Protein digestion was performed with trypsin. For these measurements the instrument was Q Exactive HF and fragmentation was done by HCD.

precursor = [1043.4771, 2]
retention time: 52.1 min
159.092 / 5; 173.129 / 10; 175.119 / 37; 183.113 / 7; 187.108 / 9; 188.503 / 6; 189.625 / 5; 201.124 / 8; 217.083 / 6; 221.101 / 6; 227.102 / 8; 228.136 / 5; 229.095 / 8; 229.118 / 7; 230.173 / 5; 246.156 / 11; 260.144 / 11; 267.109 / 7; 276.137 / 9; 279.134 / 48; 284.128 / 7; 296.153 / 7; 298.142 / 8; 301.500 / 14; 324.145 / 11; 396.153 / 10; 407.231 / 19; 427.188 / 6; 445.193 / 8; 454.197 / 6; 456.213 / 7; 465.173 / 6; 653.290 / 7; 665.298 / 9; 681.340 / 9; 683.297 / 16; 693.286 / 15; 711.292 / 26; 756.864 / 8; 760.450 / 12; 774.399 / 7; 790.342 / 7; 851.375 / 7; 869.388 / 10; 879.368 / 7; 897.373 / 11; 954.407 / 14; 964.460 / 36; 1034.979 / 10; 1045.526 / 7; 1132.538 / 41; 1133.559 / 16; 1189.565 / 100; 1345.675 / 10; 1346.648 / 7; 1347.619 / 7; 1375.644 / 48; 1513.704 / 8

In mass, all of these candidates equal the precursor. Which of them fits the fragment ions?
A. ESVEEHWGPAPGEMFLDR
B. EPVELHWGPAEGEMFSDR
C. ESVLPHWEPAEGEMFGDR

The answer is ESVEEHWGPAPGEMFLDR, option A.

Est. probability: 99%
Ion assignments: immonium W = 159.092 | y1 = 175.119 | int(SV) = 187.108 | int(VE-CO) = 201.124 | b2 = 217.083 | int(VE) = 229.118 | int(EH) = 267.109 | int(HW-CO) = 296.153 | b3-H2O = 298.142 | int(HW) = 324.145 | int(EEH) = 396.153 | b4-H2O = 427.188 | b4 = 445.193 | y5 = 681.340 | a6 = 683.297 | b6-H2O = 693.286 | b6 = 711.292 | y13++ = 756.864 | b7-H2O = 879.368 | b7 = 897.373 | b8 = 954.407 | y8 = 964.460 | y10 = 1132.538 | y11 = 1189.565 | y12 = 1375.644